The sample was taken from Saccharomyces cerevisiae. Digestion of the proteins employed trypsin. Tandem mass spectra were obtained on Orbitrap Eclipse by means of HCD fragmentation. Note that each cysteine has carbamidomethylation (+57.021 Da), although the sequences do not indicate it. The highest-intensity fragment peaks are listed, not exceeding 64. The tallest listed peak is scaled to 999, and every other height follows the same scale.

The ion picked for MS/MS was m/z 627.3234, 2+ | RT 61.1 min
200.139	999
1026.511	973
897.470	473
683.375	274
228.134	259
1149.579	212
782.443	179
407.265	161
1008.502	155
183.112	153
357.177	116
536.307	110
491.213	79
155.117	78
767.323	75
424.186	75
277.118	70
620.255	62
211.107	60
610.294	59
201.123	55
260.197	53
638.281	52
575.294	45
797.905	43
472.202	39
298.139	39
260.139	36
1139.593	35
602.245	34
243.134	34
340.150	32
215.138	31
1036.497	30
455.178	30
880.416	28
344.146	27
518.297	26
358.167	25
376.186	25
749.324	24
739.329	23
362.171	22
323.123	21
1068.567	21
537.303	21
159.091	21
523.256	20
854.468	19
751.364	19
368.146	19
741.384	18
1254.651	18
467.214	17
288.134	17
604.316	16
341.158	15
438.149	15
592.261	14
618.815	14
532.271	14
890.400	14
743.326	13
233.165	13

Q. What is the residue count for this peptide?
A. Length: 10 residues.

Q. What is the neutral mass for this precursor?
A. A neutral mass of 1252.632 Da follows from (m/z − 1.00728) × 2.

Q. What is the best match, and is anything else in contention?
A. NLEDVFEFIK
Conf.: 99%

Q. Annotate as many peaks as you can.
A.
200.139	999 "a(2)"
1026.511	973 "y(8)"
897.470	473 "y(7)"
683.375	274 "y(5)"
228.134	259 "b(2)"
1149.579	212 "?"
782.443	179 "y(6)"
407.265	161 "y(3)"
1008.502	155 "y(8)-H2O"
183.112	153 "?"
357.177	116 "b(3)"
536.307	110 "y(4)"
491.213	79 "int. EDVF"
155.117	78 "?"
767.323	75 "?"
424.186	75 "int. FEF"
277.118	70 "int. FE"
620.255	62 "?"
211.107	60 "b(2)-NH3"
610.294	59 "?"
201.123	55 "?"
260.197	53 "y(2)"
638.281	52 "?"
575.294	45 "?"
797.905	43 "?"
472.202	39 "b(4)"
298.139	39 "?"
260.139	36 "?"
1139.593	35 "y(9)"
602.245	34 "?"
243.134	34 "int. LE"
340.150	32 "b(3)-NH3"
215.138	31 "int. LE-CO"
1036.497	30 "?"
455.178	30 "b(4)-NH3"
880.416	28 "?"
344.146	27 "int. EDV"
518.297	26 "y(4)-H2O"
358.167	25 "?"
376.186	25 "int. VFE"
749.324	24 "?"
739.329	23 "?"
362.171	22 "int. DVF"
323.123	21 "?"
1068.567	21 "?"
537.303	21 "?"
159.091	21 "?"
523.256	20 "int. VFEF"
854.468	19 "?"
751.364	19 "?"
368.146	19 "?"
741.384	18 "?"
1254.651	18 "?"
467.214	17 "?"
288.134	17 "?"
604.316	16 "?"
341.158	15 "?"
438.149	15 "?"
592.261	14 "?"
618.815	14 "p-NH3++"
532.271	14 "?"
890.400	14 "?"
743.326	13 "?"
233.165	13 "?"
Probable second peptide in the scan: TWPGWWDVLHSELGAK/3 at m/z 627.98, with b(2) 288.134, y(7) 741.384, y(8) 854.468, y(10) 1068.567, y(11) 1254.651